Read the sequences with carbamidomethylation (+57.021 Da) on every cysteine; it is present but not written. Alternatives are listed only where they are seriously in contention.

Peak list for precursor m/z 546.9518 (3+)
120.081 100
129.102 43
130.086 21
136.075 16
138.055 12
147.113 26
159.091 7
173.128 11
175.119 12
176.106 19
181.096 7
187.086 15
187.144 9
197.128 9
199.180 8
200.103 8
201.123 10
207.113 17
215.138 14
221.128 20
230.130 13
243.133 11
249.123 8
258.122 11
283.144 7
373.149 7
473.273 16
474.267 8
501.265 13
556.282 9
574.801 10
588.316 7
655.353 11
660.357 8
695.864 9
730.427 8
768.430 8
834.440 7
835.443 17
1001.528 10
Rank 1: FTLEFPKDNEISAK (0.90)
Mods: none; Formula: C75H115N17O24; Theoretical neutral mass: 1637.8301 Da; Mass error: +2.1 ppm; Share of listed intensity explained: 46%; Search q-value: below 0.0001; Precursor neutral mass: 1637.834 Da; Residues whose order the peaks leave open: F1-T2, L3-E4, P6-A13
Peak annotations: 147.113 y1; 1001.528 y9; 501.265 y9²⁺; 574.801 y10²⁺; 695.864 y12²⁺; 249.123 b2; 129.102 y1-H2O; 130.086 y1-NH3; 201.123 y2-NH3; 221.128 a2; 120.081 Imm-F

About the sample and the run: In terms of species, the sample is from Trichoplax sp. H2. Recorded for this sample: material: whole animals. The peptides result from digestion with trypsin. Mass spectrometer Q Exactive, fragmentation HCD.